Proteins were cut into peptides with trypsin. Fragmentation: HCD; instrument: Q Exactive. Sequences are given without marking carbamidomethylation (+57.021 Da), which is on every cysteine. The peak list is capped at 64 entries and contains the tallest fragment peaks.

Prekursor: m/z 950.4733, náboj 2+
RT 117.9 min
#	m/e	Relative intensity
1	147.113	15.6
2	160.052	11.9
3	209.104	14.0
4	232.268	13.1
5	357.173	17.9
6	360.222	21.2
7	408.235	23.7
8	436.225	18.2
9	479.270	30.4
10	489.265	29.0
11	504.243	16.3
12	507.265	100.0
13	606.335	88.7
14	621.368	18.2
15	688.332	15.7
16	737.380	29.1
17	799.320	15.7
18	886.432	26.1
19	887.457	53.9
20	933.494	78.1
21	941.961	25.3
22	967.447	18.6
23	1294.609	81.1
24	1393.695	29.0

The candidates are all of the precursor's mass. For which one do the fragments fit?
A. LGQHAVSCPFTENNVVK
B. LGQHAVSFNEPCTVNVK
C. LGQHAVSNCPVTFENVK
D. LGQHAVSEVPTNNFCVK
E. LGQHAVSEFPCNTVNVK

Chosen: C (LGQHAVSNCPVTFENVK). A count of matched b and y ions gives 6 for A, 7 for B, 10 for C, 6 for D and 7 for E.

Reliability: 99%
Marked peaks:
- y1, 147.113
- int. HA, 209.104
- y3, 360.222
- a4, 408.235
- b4, 436.225
- a5, 479.270
- y4, 489.265
- b5, 507.265
- b6, 606.335
- y12-H2O++, 688.332
- y6, 737.380
- y8, 933.494
- precursor-NH3++, 941.961
- b9, 967.447
- y11, 1294.609